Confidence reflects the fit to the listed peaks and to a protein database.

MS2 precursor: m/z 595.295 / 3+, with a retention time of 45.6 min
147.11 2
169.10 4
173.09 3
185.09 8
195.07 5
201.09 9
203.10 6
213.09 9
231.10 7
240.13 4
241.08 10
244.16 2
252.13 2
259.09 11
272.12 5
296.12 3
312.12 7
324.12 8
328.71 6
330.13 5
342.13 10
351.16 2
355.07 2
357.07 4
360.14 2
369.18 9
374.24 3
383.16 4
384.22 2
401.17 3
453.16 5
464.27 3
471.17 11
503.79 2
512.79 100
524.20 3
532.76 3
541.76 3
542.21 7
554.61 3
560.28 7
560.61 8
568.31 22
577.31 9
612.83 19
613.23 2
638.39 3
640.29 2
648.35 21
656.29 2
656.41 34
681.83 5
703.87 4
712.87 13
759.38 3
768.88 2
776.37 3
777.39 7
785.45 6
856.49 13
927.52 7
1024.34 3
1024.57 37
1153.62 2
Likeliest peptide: ETEEAAEPAAEPGKGGLK (confidence 99%)
Modifications: none | Molecular formula: C75H122N20O30 | Calculated monoisotopic mass: 1782.8636 Da | Explained intensity: 82% | Cleavages seen: 12 of 17 | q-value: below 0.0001 | Protein: UDP-N-acetylglucosamine pyrophosphorylase (WMQ36_16225, A0ABV1D7Z5)
Assignments: y11(2+) 512.79 | y11 1024.57 | y7 656.41 | y12-H2O(2+) 568.31 | y14(2+) 648.35 | y13(2+) 612.83 | y15(2+) 712.87 | y9 856.49 | EE internal 259.09 | b4-H2O 471.17 | b3-H2O 342.13 | EE-H2O internal 241.08 | b2-H2O 213.09 | y12(2+) 577.31 | EA internal 201.09 | AAEP internal 369.18 | b5-H2O 542.21 | y16(2+) 777.39 | EEA-H2O internal 312.12 | y10 927.52 | b2 231.10 | a2 203.10 | y7(2+) 328.71 | y8 785.45 | EEA internal 330.13 | EAA internal 272.12 | PAA internal 240.13 | y15-H2O(2+) 703.87 | PA internal 169.10 | EEAA internal 401.17 | y4 374.24 | y10(2+) 464.27 | EA-CO internal 173.09 | y16-NH3(2+) 768.88 | y11-H2O(2+) 503.79 | y12 1153.62 | y1 147.11 | y8-H2O(2+) 384.22 | b3 360.14

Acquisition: Protease: trypsin. Recorded on Orbitrap Fusion.